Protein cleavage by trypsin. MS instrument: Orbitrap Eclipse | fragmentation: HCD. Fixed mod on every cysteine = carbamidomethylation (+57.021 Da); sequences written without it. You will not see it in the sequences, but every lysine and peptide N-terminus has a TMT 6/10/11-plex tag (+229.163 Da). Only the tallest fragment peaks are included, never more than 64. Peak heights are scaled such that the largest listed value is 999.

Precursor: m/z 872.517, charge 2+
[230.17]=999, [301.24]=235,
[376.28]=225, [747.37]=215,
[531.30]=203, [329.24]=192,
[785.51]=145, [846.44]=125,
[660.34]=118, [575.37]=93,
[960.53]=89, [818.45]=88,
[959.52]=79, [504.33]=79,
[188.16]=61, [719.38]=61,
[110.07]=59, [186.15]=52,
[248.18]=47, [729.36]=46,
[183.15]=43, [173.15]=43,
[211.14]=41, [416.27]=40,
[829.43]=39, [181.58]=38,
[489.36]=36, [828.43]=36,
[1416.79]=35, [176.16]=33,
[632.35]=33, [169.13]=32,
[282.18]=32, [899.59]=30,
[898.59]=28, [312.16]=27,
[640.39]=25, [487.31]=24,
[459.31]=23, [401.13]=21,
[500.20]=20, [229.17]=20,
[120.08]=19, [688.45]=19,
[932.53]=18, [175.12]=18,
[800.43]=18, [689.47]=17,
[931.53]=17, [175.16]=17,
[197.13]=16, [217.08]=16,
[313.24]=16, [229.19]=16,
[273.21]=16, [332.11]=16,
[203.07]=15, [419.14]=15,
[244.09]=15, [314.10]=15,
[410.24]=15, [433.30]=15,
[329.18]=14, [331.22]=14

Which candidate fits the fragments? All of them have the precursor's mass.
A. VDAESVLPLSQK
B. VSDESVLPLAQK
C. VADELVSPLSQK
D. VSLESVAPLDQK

B
Matching the b and y ions to the spectrum gives 3 for A, 13 for B, 3 for C and 4 for D.

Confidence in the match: 0.99
Peak assignments:
m/z 376.28: y1
m/z 504.33: y2
m/z 575.37: y3
m/z 688.45: y4
m/z 785.51: y5
m/z 898.59: y6
m/z 329.24: b1
m/z 416.27: b2
m/z 531.30: b3
m/z 660.34: b4
m/z 747.37: b5
m/z 846.44: b6
m/z 959.52: b7
m/z 487.31: y2-17
m/z 729.36: b5-18
m/z 828.43: b6-18
m/z 301.24: a1
m/z 632.35: a4
m/z 719.38: a5
m/z 818.45: a6
m/z 931.53: a7
m/z 183.15: internal LP-28
m/z 203.07: internal SD
m/z 211.14: internal LP
m/z 217.08: internal ES
m/z 282.18: internal PLA
m/z 314.10: internal SDE-18
m/z 332.11: internal SDE
m/z 410.24: internal PLAQ
m/z 419.14: internal SDES
m/z 230.17: tag ion
m/z 899.59: y6 isotope
m/z 932.53: a7 isotope
m/z 960.53: b7 isotope